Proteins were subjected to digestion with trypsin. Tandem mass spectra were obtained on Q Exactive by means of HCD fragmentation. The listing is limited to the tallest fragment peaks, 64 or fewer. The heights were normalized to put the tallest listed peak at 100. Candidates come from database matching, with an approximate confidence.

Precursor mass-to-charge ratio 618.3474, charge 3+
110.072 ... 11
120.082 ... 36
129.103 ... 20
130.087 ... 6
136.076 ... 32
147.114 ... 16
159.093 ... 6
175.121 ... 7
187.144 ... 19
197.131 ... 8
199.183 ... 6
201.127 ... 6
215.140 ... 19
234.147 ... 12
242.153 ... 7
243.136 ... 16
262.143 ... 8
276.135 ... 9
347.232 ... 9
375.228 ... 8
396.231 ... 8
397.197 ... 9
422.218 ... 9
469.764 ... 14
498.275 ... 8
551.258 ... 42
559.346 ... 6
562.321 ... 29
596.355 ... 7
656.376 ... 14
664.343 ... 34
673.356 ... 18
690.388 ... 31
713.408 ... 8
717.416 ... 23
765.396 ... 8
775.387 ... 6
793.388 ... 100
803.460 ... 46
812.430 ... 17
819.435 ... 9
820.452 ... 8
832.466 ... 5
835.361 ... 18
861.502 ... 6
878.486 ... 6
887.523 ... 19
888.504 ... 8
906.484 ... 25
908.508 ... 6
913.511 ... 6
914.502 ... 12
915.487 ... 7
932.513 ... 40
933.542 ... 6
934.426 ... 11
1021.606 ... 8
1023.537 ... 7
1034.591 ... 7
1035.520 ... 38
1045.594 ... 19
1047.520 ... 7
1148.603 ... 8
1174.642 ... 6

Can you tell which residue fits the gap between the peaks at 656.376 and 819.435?
Difference 163.059, in line with tyrosine (Y) (residue mass 163.063).

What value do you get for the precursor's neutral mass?
1852.020 Da, i.e. (m/z − 1.00728) × 3.

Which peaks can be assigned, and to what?
120.082 (Imm-F), 129.103 (y1-H2O), 130.087 (y1-NH3), 136.076 (Imm-Y), 147.114 (y1), 262.143 (y2), 375.228 (y3), 396.231 (b3-H2O), 559.346 (y5), 656.376 (b5), 717.416 (y7), 819.435 (b6), 887.523 (y9), 1023.537 (b8), 1034.591 (y10)

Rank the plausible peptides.
RKELEYFGLSAAILDK
ID confidence: 0.99
Competing matches: nothing close

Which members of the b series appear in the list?
b5, b6 and b8.